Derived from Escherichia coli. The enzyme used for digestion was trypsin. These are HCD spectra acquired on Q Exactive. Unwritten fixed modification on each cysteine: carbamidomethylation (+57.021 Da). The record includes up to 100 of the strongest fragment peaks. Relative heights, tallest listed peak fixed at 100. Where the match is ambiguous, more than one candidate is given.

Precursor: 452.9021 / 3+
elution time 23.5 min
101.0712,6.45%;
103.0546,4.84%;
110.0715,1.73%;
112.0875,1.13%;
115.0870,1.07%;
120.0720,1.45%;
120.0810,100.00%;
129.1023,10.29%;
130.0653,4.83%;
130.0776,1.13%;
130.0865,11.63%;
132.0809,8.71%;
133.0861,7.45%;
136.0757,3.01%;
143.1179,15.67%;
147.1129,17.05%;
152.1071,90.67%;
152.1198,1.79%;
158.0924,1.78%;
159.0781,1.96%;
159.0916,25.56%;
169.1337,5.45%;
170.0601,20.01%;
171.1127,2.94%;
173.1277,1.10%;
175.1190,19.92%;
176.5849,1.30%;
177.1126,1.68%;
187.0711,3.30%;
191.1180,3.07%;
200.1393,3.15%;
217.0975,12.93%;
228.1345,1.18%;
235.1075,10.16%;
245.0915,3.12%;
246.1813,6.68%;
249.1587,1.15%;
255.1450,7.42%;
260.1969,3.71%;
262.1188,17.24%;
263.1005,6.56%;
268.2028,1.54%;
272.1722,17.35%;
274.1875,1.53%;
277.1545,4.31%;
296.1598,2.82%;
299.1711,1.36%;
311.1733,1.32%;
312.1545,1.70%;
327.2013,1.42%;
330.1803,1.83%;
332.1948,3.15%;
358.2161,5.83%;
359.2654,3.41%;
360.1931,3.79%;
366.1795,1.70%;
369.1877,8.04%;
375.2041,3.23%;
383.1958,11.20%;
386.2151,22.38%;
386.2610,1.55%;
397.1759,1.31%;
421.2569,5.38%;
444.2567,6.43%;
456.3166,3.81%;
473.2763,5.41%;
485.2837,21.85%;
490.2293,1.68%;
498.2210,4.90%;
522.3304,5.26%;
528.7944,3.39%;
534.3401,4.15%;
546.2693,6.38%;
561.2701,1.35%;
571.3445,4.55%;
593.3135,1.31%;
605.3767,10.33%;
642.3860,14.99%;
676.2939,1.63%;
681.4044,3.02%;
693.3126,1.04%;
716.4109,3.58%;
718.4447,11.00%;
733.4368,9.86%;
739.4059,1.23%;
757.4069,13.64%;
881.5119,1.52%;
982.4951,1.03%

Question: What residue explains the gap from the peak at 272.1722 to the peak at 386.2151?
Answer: Gap: 114.0429 | Match: asparagine (N) | Residue mass: 114.0429

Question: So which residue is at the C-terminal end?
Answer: Arginine, i.e. R.

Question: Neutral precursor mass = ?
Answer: Multiplying (m/z − 1.00728) by 3 gives a neutral mass of 1355.684 Da.

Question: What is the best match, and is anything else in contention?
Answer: FNIDADK(+68.03)VNPR - 0.99

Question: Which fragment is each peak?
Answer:
112.09: Imm-R-NH3
120.08: Imm-F
158.09: y_1-NH3
175.12: y_1
245.09: b_2-NH3
255.15: y_2-NH3
262.12: b_2
272.17: y_2
311.17: int VNP
369.19: y_3-NH3
375.20: b_3
383.20: int ADK(+68.03)
386.22: y_3
485.28: y_4
490.23: b_4
498.22: int DADK(+68.03)
561.27: b_5
676.29: b_6
681.40: y_5
982.50: y_8